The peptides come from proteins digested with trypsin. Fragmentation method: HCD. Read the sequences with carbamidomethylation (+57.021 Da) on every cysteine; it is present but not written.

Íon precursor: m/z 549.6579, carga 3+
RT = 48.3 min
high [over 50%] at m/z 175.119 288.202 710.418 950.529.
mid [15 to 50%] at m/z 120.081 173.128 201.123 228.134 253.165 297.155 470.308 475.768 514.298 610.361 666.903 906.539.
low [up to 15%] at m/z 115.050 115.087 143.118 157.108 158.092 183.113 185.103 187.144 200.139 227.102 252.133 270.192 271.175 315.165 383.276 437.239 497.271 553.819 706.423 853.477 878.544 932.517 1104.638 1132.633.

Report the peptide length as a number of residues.
Length: 15 residues.

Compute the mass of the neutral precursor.
Neutral mass: 1645.952 Da; formula: (m/z − 1.00728) × 3.

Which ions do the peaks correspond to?
115.050 (b2); 157.108 (y1-H2O); 158.092 (y1-NH3); 173.128 (internal LS-CO); 175.119 (y1); 183.113 (internal LS-H2O); 200.139 (a3); 201.123 (internal LS); 227.102 (internal EP); 228.134 (b3); 270.192 (y2-H2O); 271.175 (y2-NH3); 288.202 (y2); 297.155 (b4-H2O); 315.165 (b4); 383.276 (internal LIR); 437.239 (internal PPLE); 470.308 (internal SLIR); 475.768 (y8++); 497.271 (y4-NH3); 514.298 (y4); 553.819 (y9++); 610.361 (y10++); 666.903 (y11++); 710.418 (y12++); 853.477 (y7); 932.517 (y8-H2O); 950.529 (y8)

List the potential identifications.
GGLSLIRPPLEPEIR
Match confidence: 99%